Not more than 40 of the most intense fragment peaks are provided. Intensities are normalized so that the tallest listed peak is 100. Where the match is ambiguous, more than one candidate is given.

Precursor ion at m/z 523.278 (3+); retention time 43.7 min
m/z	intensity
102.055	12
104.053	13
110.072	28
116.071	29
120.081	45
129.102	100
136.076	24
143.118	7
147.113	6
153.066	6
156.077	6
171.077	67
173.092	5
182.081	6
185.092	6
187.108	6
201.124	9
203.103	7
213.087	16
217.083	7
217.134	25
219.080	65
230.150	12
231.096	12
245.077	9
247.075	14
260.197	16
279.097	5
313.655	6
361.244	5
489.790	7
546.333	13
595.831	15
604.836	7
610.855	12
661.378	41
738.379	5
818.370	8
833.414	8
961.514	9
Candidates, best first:
1. DMTEIARFDKTKL	0.99
Modified residues: none | Share of listed intensity explained: 35% | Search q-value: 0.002 | Measured neutral mass: 1566.812 Da | Residues the ladder does not order: D1-M2, A6-K10, K12-L13
Annotated peaks:
102.055 imm(E)
104.053 imm(M)
120.081 imm(F)
219.080 a(2)+
247.075 b(2)+
260.197 y(2)+
361.244 y(3)+
489.790 y(8)++
546.333 y(9)++
610.855 y(10)++
661.378 y(11)++

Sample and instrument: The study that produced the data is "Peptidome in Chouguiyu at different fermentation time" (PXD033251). The sample material stems from Siniperca chuatsi. Sample conditions: material: fermented fish (Chouguiyu); treatment: spontaneous fermentation; time: 8 days fermentation; extract: peptide extract (0.01 M HCl, ethanol deproteinised). Digestion: none; peptides measured without protease treatment. Instrument: Q Exactive HF (fragmentation by HCD).